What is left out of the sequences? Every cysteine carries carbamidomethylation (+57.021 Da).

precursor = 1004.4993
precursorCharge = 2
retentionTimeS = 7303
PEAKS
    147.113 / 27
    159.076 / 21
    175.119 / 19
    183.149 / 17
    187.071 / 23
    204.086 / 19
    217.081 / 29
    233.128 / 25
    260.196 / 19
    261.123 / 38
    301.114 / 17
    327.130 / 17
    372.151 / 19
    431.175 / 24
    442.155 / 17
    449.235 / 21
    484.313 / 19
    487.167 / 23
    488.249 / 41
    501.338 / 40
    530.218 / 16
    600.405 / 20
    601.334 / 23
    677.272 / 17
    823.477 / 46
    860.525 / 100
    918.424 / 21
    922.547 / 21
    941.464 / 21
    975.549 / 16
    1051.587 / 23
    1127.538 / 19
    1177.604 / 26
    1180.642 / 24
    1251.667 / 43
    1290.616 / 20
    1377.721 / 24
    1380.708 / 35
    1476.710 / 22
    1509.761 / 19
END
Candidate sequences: {"SAGENATSISDDPYVQILK": "99%"}
PTMs: none
Formula: C86H138N22O33
Explained intensity: 49%
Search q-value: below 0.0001
Fragment matches:
mz,ion
147.113,y1
159.076,b2
260.196,y2
301.114,int(GEN)
327.130,b4-H2O
372.151,int(AGEN)
431.175,int(ISDD)
442.155,b5-NH3
484.313,y4-NH3
488.249,int(PYVQ)
501.338,y4
530.218,b6
600.405,y5
601.334,int(PYVQI)
860.525,y7
918.424,b10
975.549,y8
1177.604,y10
1377.721,y12

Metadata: The sample was prepared from Schistosoma mansoni. The sample: material: male posterior third (back end); time: adult, 45 days after mouse infection; sex: male. Cleavage enzyme: trypsin.